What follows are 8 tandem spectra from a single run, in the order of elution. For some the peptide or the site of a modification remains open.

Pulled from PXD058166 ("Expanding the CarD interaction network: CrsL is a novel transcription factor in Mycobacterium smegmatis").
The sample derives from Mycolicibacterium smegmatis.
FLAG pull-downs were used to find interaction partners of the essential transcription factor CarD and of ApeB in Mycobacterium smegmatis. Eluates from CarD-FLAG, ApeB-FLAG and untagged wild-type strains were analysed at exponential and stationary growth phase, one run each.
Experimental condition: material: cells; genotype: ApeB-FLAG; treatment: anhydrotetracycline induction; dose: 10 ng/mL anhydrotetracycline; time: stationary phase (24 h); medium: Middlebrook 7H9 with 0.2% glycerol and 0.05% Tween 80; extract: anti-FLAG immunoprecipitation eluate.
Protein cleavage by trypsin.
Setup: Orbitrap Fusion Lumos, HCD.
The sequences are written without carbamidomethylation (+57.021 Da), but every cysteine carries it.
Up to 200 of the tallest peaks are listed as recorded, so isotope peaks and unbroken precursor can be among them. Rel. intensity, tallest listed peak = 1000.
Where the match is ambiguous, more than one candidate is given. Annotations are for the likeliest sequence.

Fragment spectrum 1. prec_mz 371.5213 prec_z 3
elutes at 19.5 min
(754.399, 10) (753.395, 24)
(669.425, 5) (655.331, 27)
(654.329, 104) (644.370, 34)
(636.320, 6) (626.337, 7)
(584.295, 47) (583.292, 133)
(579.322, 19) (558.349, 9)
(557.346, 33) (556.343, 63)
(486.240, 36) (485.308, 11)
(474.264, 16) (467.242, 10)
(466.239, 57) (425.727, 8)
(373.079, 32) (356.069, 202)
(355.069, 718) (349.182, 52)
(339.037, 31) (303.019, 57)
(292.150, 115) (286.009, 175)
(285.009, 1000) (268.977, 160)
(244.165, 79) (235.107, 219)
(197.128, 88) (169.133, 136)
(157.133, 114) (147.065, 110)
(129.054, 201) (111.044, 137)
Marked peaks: 349.182 y3 +SSR, 486.240 y4 +H, 583.292 y5 +P, 292.150 y5^2, 654.329 y6 +A, 753.395 y7 +V, 425.727 y8^2 +P, 636.320 y6-H2O, 235.107 a2, 584.295 y5+i, 655.331 y6+i, 754.399 y7+i
Likeliest peptide: DFPVAPHSSR, 99%
Calculated monoisotopic mass: 1111.5411 Da | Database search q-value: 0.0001 | From protein: NAD(P)H nitroreductase acg (MSMEI_5108, I7G751)

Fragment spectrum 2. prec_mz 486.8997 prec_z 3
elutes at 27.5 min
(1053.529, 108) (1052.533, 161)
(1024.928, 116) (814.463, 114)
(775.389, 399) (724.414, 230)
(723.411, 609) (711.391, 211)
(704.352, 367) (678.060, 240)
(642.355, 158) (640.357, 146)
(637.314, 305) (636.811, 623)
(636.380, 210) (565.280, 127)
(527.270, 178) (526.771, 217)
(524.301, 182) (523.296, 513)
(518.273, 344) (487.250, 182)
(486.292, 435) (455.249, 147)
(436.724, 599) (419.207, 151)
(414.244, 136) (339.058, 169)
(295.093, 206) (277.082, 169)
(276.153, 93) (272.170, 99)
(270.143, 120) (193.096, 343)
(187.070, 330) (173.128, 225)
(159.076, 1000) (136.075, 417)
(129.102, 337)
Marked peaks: 523.296 y4, 636.380 y5 +I, 723.411 y6 +S, 1052.533 y9 +DDV, 526.771 y9^2, 636.811 y11^2 +GY, 187.070 b2 +DA, 129.102 y1-H2O, 159.076 a2, 136.075 imm. Y, 524.301 y4+i, 527.270 y9^2+i, 637.314 y11^2+i, 724.414 y6+i, 1053.529 y9+i
Likeliest peptide: DAGYDDVSIGYRK, 90%
Calculated monoisotopic mass: 1457.6787 Da | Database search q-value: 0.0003 | From protein: (2Z,6E)-farnesyl diphosphate synthase (uppS, A0R2W4)
Likely co-fragmented peptide: TPAWVM[Oxidation]PR/2 at m/z 487.25, with 270.143 b3, 272.170 y2, 419.207 y3, 518.273 y4, 704.352 y5, 775.389 y6

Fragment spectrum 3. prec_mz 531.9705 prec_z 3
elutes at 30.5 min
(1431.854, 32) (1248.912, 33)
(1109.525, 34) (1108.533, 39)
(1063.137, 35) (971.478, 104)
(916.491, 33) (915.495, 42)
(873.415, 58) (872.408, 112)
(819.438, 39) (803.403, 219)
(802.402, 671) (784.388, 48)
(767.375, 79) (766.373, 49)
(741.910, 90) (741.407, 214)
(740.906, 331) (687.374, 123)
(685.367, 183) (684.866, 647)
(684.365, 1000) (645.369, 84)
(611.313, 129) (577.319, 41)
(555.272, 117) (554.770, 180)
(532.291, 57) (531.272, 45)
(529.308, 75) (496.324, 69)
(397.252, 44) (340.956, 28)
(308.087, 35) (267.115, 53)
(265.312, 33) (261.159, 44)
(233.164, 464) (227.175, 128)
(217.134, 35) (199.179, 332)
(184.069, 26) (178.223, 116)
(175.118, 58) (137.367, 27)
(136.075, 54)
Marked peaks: 397.252 y3 +HLK, 496.324 y4 +V, 577.319 y10^2, 684.365 y12^2 +VD, 740.906 y13^2 +L, 227.175 b2 +LL, 199.179 a2, 684.866 y12^2+i, 685.367 y12^2+2i, 741.407 y13^2+i, 741.910 y13^2+2i
Likeliest peptide: LLVDRVASEDVHLK, 90%
Calculated monoisotopic mass: 1592.8886 Da | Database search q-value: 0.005 | From protein: Monoacylglycerol lipase (MSMEG_0220, A0QNZ7)

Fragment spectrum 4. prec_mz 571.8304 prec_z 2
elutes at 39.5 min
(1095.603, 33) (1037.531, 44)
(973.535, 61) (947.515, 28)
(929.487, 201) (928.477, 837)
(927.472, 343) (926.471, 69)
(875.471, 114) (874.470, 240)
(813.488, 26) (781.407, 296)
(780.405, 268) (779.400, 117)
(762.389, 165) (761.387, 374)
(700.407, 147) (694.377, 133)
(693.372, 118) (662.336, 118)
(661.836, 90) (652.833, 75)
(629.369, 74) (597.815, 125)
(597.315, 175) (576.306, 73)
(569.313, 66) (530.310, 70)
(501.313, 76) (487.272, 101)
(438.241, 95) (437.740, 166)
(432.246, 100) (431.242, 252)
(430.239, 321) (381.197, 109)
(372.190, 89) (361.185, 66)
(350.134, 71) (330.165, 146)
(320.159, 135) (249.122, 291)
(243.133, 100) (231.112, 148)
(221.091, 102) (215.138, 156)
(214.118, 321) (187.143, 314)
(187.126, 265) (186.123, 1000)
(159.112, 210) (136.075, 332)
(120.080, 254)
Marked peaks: 501.313 y5, 629.369 y6 +Q, 700.407 y7 +A, 813.488 y8 +I, 215.138 b2 +TI, 330.165 b3 +D, 187.143 a2
Likeliest peptide: TIDIAQAALAR, 90%
Calculated monoisotopic mass: 1141.6455 Da | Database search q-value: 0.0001 | From protein: Patatin (MSMEI_5145, I7GF40)
Likely co-fragmented peptide: NVFSYVPGTR/2 at m/z 570.30, with 214.118 b2, 361.185 b3, 430.239 y4, 779.400 y7, 926.471 y8

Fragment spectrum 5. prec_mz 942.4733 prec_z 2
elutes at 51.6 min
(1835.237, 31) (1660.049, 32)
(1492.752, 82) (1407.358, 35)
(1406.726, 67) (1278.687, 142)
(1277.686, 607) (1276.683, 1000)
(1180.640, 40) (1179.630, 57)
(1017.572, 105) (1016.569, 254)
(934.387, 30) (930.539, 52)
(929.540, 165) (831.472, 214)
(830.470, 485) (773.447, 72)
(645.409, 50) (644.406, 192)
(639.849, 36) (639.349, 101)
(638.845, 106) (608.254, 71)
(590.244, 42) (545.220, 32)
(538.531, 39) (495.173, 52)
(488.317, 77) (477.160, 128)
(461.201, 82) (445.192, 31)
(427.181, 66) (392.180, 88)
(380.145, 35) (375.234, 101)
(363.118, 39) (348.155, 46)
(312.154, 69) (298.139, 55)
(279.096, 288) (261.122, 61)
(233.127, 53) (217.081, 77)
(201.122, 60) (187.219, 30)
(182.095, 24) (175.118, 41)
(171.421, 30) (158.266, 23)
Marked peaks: 175.118 y1 +R, 375.234 y3 +VT, 488.317 y4 +I, 644.406 y6 +GV, 773.447 y7 +E, 830.470 y8 +G, 929.540 y9 +V, 1016.569 y10 +S, 1179.630 y11 +Y, 1276.683 y12 +P, 638.845 y12^2, 1492.752 y14 +SE, 279.096 b2 +YD, 392.180 b3 +L, 608.254 b5 +SE, 461.201 b4-H2O, 590.244 b5-H2O, 201.122 internal LS, 217.081 internal SE, 233.127 internal PY-CO, 261.122 internal PY, 348.155 internal PYS, 445.192 internal DLSE, 639.349 y12^2+i, 639.849 y12^2+2i, 645.409 y6+i, 831.472 y8+i, 930.539 y9+i, 1017.572 y10+i, 1180.640 y11+i, 1277.686 y12+i, 1278.687 y12+2i
Likeliest peptide: YDLSEPYSVGEGVIVTR, 99%
Calculated monoisotopic mass: 1882.9313 Da | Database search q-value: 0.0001

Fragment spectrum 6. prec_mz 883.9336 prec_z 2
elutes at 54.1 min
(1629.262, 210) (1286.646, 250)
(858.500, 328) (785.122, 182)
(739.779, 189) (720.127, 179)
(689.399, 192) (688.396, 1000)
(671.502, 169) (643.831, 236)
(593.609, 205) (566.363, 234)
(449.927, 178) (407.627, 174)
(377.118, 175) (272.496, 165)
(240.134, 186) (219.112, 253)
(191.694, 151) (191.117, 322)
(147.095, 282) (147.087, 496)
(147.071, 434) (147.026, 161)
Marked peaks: 688.396 y6, 858.500 y8 +GI, 1286.646 y12, 643.831 y12^2, 219.112 b2 +AF, 191.117 a2, 689.399 y6+i
Likeliest peptide: AFFDPSDEGIPITTTR, 90%
Calculated monoisotopic mass: 1765.8523 Da | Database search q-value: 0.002

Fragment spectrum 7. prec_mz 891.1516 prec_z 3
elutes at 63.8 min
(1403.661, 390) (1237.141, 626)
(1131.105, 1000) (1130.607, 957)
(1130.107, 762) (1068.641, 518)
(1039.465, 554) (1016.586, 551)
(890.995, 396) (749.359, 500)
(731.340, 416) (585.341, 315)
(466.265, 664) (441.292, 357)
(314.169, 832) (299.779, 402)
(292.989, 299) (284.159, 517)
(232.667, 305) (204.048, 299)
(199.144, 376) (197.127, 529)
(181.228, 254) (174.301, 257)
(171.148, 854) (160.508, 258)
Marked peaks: 1068.641 y9, 585.341 y10^2 +T, 1130.107 y21^2, 1237.141 y23^2 +DV, 199.144 b2 +VV, 314.169 b3 +D, 171.148 a2, 1130.607 y21^2+i, 1131.105 y21^2+2i
Likeliest peptide: VVDVSTESLTIEATGTPEKLEALLR, 60%

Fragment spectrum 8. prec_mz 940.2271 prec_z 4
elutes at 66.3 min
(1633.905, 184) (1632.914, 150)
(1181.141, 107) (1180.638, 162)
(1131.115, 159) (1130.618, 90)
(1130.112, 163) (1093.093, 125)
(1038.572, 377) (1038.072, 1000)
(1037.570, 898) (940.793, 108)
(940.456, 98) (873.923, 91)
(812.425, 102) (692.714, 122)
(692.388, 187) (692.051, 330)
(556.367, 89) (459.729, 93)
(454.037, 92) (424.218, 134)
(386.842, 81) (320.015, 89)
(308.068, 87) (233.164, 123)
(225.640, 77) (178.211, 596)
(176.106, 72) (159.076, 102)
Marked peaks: 1632.914 y14, 1037.570 y19^2, 692.051 y19^3, 1130.112 y21^2 +GQ, 1180.638 y22^2 +T, 1093.093 y20-NH3^2, 233.164 a2, 159.076 internal TG, 692.388 y19^3+i, 1038.072 y19^2+i, 1038.572 y19^2+2i, 1130.618 y21^2+i, 1131.115 y21^2+2i, 1181.141 y22^2+i, 1633.905 y14+i
Likeliest peptide: FLSQNMMAAEQFTGQPGSTVPLKETIEAFDKLTK, 60%